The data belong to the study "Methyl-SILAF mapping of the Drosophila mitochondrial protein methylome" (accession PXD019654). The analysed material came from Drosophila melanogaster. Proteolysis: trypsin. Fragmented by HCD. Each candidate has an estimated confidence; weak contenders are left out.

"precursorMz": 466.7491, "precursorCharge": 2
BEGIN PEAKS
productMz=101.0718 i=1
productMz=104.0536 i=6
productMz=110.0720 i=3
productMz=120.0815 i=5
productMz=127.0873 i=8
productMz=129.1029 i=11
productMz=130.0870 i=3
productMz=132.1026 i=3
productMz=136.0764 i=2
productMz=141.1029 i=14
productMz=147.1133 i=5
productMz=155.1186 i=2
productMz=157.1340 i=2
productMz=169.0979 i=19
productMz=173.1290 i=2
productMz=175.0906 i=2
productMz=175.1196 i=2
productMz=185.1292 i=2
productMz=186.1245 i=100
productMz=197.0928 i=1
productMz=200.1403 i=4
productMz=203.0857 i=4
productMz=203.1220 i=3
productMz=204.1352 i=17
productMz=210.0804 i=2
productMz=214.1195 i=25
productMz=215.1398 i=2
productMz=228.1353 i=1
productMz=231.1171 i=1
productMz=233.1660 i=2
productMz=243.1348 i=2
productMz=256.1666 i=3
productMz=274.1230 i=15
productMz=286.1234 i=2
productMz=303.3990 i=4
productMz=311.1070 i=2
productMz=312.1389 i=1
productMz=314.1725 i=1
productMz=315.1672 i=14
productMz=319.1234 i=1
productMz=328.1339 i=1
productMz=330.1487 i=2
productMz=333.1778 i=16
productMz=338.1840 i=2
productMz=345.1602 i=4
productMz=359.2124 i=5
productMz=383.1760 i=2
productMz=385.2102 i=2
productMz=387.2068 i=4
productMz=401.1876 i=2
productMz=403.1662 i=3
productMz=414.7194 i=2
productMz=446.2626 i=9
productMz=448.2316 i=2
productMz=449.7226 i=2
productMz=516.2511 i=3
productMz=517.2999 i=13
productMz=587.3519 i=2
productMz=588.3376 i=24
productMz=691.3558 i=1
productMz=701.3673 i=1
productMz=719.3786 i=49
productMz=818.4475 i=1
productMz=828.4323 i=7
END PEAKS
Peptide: NVMAAIEGK
Est. probability: 0.99
Mods: none
Theoretical neutral mass: 931.4797 Da
Error: +4.2 ppm
Cleavages seen: 8 of 8
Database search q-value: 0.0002
Protein: Sulfide:quinone oxidoreductase, mitochondrial (Sqor, Q9VZF6)
Organism: Drosophila melanogaster
Residues the ladder does not order: none
Matched peaks: a2 (186.12) | y7 (719.38) | b2 (214.12) | y6 (588.34) | y2 (204.14) | y3 (333.18) | int. MAA (274.12) | y3-H2O (315.17) | y5 (517.30) | y1-H2O (129.10) | y4 (446.26) | imm(M) (104.05) | y1 (147.11) | int. MAAI (387.21) | b3 (345.16) | int. MA (203.09) | int. AAI (256.17) | y1-NH3 (130.09) | int. VM-CO (203.12) | int. AI-CO (157.13) | int. AAIE (385.21) | int. IE-CO (215.14) | int. IE (243.13) | int. AI (185.13) | int. MA-CO (175.09) | y7-H2O (701.37) | b3-NH3 (328.13) | b2-NH3 (197.09) | int. VM (231.12) | int. AIE (314.17) | y8 (818.45)